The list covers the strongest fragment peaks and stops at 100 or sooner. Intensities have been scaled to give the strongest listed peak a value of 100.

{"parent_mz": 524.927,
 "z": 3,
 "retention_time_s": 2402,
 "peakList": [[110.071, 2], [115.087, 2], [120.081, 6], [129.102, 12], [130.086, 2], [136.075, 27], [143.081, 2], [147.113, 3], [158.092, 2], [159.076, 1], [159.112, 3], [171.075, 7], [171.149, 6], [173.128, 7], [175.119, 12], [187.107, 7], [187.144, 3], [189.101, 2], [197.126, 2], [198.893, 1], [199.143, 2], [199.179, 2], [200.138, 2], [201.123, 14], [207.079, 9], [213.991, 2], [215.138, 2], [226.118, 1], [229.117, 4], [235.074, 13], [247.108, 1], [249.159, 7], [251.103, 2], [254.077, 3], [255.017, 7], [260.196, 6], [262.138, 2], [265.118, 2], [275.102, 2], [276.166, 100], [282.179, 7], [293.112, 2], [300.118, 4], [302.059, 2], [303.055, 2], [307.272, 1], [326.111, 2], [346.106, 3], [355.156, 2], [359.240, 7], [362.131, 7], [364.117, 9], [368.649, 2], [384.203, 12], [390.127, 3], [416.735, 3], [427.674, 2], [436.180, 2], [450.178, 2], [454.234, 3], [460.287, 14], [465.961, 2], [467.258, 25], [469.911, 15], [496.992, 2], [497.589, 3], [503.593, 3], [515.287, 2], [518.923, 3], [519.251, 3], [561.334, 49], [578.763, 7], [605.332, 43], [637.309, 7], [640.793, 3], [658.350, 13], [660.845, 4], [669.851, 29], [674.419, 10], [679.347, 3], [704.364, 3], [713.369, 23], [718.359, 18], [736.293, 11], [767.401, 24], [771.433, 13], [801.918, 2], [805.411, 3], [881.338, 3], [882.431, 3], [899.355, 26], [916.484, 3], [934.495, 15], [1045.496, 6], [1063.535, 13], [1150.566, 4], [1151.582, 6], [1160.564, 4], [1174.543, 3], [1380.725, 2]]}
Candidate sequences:
* M[Oxidation]SEYITTALRDTR - very high
Modified residues: oxidation on M1
Molecular formula: C65H109N19O24S
Theoretical neutral mass: 1571.7614 Da
Matched intensity: 43%
Taxon: Homo sapiens
Neutral mass: 1571.759 Da
Matched peaks: 175.119 y1, 276.166 y2, 416.735 y7++, 467.258 y8++, 605.332 y10++, 669.851 y11++, 713.369 y12++, 235.074 b2, 364.117 b3, 158.092 y1-NH3, 916.484 y8-NH3, 515.287 y9-NH3++, 660.845 y11-H2O++, 704.364 y12-H2O++, 171.075 b2-CH4SO, 300.118 b3-CH4SO, 346.106 b3-H2O, 640.793 b11-NH3++, 207.079 a2, 503.593 prec-CH4SO+++, 518.923 prec-H2O+++, 519.251 prec-NH3+++, 187.144 int. IT-CO, 197.126 int. IT-H2O, 215.138 int. IT, 265.118 int. EY-CO, 275.102 int. EY-H2O, 293.112 int. EY, 136.075 immonium Y

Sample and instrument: Sample species: Homo sapiens. Enzyme used for proteolysis: trypsin. The data were collected using HCD fragmentation.